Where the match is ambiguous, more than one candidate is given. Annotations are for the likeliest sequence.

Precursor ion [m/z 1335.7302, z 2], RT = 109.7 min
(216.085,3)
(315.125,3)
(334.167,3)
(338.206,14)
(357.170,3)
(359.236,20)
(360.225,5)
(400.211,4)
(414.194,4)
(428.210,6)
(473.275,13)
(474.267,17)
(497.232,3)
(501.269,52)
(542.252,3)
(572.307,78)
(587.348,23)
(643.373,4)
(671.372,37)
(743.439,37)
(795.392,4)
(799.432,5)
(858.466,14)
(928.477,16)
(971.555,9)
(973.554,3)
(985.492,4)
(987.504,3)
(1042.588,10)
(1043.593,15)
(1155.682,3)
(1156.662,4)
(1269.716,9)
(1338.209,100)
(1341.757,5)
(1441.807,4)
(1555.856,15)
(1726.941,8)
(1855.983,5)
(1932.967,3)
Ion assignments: 359.236 (y3); 474.267 (y4); 587.348 (y5); 743.439 (y7); 858.466 (y8); 971.555 (y9); 1042.588 (y10); 1155.682 (y11); 1269.716 (y12); 1441.807 (y14); 1555.856 (y15); 338.206 (b3-NH3); 501.269 (b4-NH3); 572.307 (b5-NH3); 671.372 (b6-NH3); 799.432 (b7-NH3); 928.477 (b8-NH3); 985.492 (b9-NH3); 428.210 (int(AVQE))
Peptide matches: {"QLLYAVQEGINTANLALDGVLDAIR": "good"}
Mods: none | Calculated mass: 2669.4388 Da | Error: +2.6 ppm | Share of listed intensity explained: 65% | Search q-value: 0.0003 | Protein match: Phage particle protein (gp38, A9J7C7) | Observed mass: 2669.446 Da | Order not shown by the fragments: Q1-I10, T12-A13, G19-V20, A23-R25

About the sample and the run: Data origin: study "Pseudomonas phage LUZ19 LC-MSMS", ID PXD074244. The sample is from Pseudomonas phage LUZ19. Digested with trypsin. The spectra were recorded on impact II.